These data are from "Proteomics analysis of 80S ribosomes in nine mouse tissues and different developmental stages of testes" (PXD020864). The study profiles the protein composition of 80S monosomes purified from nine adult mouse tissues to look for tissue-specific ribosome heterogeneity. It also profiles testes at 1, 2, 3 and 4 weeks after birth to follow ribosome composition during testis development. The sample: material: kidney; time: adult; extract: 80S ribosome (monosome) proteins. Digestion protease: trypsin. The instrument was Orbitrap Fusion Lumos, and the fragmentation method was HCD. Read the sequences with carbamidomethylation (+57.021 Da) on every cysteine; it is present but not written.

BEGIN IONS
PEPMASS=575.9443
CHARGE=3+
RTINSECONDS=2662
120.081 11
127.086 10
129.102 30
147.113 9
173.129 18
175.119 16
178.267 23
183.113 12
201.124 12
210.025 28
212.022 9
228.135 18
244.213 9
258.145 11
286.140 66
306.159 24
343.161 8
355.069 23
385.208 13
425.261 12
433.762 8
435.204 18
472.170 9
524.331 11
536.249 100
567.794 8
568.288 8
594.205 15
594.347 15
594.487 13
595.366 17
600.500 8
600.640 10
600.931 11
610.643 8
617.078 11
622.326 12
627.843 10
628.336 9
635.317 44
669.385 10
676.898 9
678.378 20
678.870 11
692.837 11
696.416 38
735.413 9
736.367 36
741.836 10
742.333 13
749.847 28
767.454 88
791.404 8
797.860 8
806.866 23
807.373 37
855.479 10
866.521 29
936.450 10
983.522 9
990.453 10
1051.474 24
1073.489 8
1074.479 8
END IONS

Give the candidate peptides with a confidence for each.
1. LNDGFKDEATVTEMR | 90%

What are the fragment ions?
120.081 immonium F, 175.119 y1, 228.135 b2, 306.159 y2, 343.161 b3, 435.204 y3, 536.249 y4, 635.317 y5, 736.367 y6, 749.847 y13^2+, 797.860 y14-18^2+, 806.866 y14^2+, 807.373 y14^2+ isotope, 936.450 y8, 990.453 b9, 1051.474 y9, 1073.489 b10-18, 1074.479 b10-17
Further peaks fit a co-eluting peptide: DGLVATAVLHR, 2+, precursor 576.33. Ions: 286.140 b3, 385.208 b4, 425.261 y3, 524.331 y4, 595.366 y5, 696.416 y6, 767.454 y7, 866.521 y8